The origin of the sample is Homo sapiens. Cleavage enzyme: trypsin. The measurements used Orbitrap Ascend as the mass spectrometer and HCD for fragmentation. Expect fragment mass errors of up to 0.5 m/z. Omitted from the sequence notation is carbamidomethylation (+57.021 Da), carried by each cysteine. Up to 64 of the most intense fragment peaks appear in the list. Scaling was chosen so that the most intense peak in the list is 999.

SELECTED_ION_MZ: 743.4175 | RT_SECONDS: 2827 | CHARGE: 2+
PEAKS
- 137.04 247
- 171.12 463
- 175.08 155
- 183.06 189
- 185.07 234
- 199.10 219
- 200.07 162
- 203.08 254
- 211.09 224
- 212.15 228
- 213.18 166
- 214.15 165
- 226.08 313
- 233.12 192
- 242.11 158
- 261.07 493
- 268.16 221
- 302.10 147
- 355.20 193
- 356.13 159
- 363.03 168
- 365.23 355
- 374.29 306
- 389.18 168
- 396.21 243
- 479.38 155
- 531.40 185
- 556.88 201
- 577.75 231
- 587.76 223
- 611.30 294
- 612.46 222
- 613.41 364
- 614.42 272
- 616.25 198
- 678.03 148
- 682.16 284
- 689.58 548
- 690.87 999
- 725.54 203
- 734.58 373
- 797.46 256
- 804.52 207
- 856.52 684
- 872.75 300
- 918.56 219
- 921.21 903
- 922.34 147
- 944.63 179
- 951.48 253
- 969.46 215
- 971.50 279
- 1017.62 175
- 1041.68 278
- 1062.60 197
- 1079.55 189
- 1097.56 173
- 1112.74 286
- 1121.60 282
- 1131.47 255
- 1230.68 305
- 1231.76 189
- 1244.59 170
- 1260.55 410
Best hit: MEIATK(+8)DPLNPIK(+8)
Reliability: 99%
Other possibilities: none close
Mods: a heavy SILAC label on K6 and a heavy SILAC label on K13; Calculated monoisotopic mass: 1484.8243 Da; Explained intensity: 27%; Bond coverage: 9 of 12; Source protein: Inorganic pyrophosphatase (PPA1, Q15181); Protein's organism: Homo sapiens; Measured neutral mass: 1484.820 Da; Stretches of unproven order: T5-K6, P8-L9, I12-K13
Peaks accounted for: a2 = 233.12 | b2 = 261.07 | y2 = 268.16 | y3 = 365.23 | b3 = 374.29 | y4 = 479.38 | y10++ = 556.88 | y11++ = 613.41 | y12++ = 678.03 | y6 = 689.58 | p-H2O++ = 734.58 | b7 = 797.46 | y7 = 804.52 | y9 = 1041.68 | y10 = 1112.74 | b10 = 1121.60